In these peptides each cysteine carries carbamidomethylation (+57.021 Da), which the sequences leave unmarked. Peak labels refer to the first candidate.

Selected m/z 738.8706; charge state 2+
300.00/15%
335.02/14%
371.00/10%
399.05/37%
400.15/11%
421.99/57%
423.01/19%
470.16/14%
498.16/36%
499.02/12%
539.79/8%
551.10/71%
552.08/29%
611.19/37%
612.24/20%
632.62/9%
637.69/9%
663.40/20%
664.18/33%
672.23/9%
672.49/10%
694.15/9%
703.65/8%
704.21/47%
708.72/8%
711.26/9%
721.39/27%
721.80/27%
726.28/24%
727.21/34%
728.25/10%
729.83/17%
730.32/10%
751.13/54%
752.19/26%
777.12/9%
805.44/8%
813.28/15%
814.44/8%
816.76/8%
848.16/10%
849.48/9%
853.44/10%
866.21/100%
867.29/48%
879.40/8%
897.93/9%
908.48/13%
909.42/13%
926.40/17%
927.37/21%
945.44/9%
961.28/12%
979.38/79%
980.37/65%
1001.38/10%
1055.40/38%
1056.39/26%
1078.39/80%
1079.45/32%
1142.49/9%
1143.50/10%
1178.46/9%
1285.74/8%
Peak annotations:
300.00 → b3
335.02 → y2
371.00 → a4
399.05 → b4
400.15 → b4 M+1
421.99 → y3
423.01 → y3 M+1
470.16 → a5
498.16 → b5
499.02 → b5 M+1
539.79 → y9(2+)
551.10 → y4
552.08 → y4 M+1
611.19 → b6
612.24 → b6 M+1
664.18 → y5
726.28 → b7
729.83 → precursor-H2O(2+)
751.13 → y6
752.19 → y6 M+1
813.28 → b8
814.44 → b8 M+1
866.21 → y7
867.29 → y7 M+1
926.40 → b9
961.28 → y8-H2O
979.38 → y8
1055.40 → b10
1056.39 → b10 M+1
1078.39 → y9
1079.45 → y9 M+1
1142.49 → b11
Best hit: ADLVVLDSLESCR [0.99]
Mods: only the fixed ones
Molecular formula: C61H105N17O23S
Calculated mass: 1475.7290 Da
Mass error: -1.6 ppm
Explained intensity: 68%
Bonds covered: 9 of 12
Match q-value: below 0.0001
Precursor neutral mass: 1475.727 Da

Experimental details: The biological source of the sample is Rhizobium cf. leguminosarum. Sample details: material: whole cell lysate; treatment: sulfoquinovose. The proteins underwent trypsin digestion. Instrument: LTQ Orbitrap Elite; fragmentation: CID. Expect fragment mass errors of up to 0.5 m/z.